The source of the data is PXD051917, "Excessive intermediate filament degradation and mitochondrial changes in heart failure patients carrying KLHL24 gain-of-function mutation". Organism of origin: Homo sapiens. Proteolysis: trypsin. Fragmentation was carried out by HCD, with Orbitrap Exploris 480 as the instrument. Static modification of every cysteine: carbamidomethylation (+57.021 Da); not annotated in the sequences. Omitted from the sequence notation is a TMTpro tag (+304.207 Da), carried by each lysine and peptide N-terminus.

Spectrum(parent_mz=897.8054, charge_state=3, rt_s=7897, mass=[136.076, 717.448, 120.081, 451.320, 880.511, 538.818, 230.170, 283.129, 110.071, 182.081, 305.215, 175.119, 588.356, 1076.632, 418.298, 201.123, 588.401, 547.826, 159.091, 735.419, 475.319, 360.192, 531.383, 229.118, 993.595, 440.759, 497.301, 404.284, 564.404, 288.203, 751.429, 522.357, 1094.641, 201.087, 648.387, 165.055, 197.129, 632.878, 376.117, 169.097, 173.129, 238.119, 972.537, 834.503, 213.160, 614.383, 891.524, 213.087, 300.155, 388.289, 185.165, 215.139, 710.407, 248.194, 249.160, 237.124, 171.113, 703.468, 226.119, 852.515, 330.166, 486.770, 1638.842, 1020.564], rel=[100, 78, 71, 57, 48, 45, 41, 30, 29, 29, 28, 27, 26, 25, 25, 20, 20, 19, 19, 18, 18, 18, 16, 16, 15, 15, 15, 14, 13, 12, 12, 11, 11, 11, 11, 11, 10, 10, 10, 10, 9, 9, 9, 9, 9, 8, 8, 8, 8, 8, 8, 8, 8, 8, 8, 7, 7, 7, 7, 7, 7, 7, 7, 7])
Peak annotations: 182.081 y1 +Y, 283.129 y2 +T, 475.319 b2 +GI, 588.401 b3 +L, 717.448 b4 +E, 880.511 b5 +Y, 993.595 b6 +L, 1094.641 b7 +T, 1076.632 b7-H2O, 852.515 a5, 300.155 internal-VAE, 330.166 internal-VET, 376.117 internal-MED, 136.076 Y immonium, 305.215 intact tag
Candidate sequences:
#1 GILEYLTVAEVVETMEDLVTY, 90%
Molecular formula: C116[13C]7H196N22[15N]2O40S; Calculated mass: 2690.3937 Da; Backbone bonds with an ion: 8 of 20; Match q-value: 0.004; Observed mass: 2690.394 Da; Specificity: one end was not made by the enzyme; Residues whose order the peaks leave open: G1-I2, V8-V19